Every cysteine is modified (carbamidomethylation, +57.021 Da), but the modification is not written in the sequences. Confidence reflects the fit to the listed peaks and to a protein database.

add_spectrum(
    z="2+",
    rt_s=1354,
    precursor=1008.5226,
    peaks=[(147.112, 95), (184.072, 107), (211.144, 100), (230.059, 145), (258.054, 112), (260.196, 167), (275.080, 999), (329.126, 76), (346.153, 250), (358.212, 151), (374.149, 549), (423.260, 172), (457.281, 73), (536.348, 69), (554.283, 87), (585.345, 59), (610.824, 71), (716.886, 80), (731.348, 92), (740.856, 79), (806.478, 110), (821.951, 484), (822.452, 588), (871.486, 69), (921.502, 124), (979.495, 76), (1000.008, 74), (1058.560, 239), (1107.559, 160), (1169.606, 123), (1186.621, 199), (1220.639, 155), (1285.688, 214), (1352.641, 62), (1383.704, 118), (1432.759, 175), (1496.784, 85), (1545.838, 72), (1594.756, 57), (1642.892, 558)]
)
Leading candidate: CNVPLFVQHDAAQLYLK, near certain
Molecular formula: C92H142N24O25S | Mass error: +0.4 ppm | Matched intensity: 82% | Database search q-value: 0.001 | Source protein: Ubl carboxyl-terminal hydrolase 18 (USP18, Q9UMW8) | Location: 130-146 | Organism: Homo sapiens
Fragment assignments: {"147.112": "y1", "260.196": "y2", "423.260": "y3", "536.348": "y4", "806.478": "y7", "921.502": "y8", "1058.560": "y9", "1186.621": "y10", "1285.688": "y11", "1432.759": "y12", "716.886": "y12++", "1545.838": "y13", "1642.892": "y14", "821.951": "y14++", "871.486": "y15++", "275.080": "b2", "374.149": "b3", "731.348": "b6", "1352.641": "b12", "740.856": "b13++", "258.054": "b2-NH3", "346.153": "a3", "1000.008": "p-NH3++", "211.144": "int PL", "358.212": "int PLF", "457.281": "int VPLF", "822.452": "y14++ isotope"}

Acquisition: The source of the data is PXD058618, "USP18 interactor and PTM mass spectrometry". The sample originates from Homo sapiens. Recorded for this sample: strain: HEK293T; material: cells (immunoprecipitate gel band); extract: anti-FLAG immunoprecipitation. The proteins were cleaved with trypsin. Data were collected with HCD fragmentation on Q Exactive HF.